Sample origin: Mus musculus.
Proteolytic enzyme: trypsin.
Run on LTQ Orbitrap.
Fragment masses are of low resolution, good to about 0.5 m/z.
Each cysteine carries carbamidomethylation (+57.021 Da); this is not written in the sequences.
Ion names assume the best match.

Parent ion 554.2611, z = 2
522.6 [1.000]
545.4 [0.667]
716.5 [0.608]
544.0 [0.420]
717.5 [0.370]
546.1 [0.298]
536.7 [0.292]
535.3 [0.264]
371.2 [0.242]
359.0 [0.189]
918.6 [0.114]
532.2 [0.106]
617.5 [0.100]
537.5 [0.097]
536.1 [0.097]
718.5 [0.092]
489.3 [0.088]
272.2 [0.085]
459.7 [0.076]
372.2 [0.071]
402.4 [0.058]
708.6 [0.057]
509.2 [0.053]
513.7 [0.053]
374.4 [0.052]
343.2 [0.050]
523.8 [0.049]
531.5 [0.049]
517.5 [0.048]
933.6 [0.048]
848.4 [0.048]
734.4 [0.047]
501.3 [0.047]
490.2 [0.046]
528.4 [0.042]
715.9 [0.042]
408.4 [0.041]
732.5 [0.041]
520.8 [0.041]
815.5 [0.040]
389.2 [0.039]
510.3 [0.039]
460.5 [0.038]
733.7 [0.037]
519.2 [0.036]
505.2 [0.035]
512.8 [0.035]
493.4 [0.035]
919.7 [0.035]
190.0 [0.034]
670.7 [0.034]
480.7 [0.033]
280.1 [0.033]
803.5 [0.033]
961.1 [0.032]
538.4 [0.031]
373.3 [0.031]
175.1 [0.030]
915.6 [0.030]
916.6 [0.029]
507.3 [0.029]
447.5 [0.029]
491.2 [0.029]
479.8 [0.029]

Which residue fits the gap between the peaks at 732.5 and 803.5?
The gap amounts to 71.0; the matching residue is alanine (A) at residue mass 71.0.

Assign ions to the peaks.
374.4 [y3]; 489.3 [y4]; 545.4 [prec-H2O^2]; 617.5 [y5]; 716.5 [b6-H2O]; 717.5 [b6-H2O 13C]; 732.5 [y6]; 734.4 [b6]; 803.5 [y7]; 848.4 [b7]; 918.6 [y8]; 919.7 [y8 13C]

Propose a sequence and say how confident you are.
(ac)-M(ox)DADKDNIK (firm, 99%)

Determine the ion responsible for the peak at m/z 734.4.
m/z 734.4, ion b6, the first 6 residues (MDADKD), charge 1+.